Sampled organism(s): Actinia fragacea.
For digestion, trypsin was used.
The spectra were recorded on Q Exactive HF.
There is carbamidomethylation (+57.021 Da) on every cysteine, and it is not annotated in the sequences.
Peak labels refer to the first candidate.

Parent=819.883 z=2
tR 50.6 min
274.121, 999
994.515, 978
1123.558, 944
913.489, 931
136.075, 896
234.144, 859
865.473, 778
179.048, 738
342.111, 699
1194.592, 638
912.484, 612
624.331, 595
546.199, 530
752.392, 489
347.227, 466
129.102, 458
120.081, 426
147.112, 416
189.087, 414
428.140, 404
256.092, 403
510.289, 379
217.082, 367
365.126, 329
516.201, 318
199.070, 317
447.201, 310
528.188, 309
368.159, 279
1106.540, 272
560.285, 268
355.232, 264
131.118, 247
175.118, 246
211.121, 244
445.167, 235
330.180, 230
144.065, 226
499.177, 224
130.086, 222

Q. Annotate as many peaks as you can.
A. [(147.112, "y1"), (234.144, "y2"), (347.227, "y3"), (510.289, "y4"), (624.331, "y5"), (752.392, "y6"), (865.473, "y7"), (994.515, "y8"), (1123.558, "y9"), (1194.592, "y10"), (217.082, "b2"), (445.167, "b5"), (516.201, "b6"), (129.102, "y1-H2O"), (130.086, "y1-NH3"), (1106.540, "y9-NH3"), (199.070, "b2-H2O"), (256.092, "b3-H2O"), (428.140, "b5-NH3"), (499.177, "b6-NH3"), (189.087, "a2"), (136.075, "imm. Y")]

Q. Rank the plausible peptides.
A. DTGGNAEELQNYLSK
Reliability: confident, 99%
Alternatives: n/a

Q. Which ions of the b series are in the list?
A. b2, b5 and b6.

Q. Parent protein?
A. MAGUK p55 subfamily member 6-like isoform X1 (LOC116295784, A0A6P8HW41, Actinia tenebrosa), residues 194 to 208.

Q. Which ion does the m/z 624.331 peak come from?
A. The peak at m/z 624.331 is assigned to y5, which represents the last 5 residues (NYLSK), charge 1+.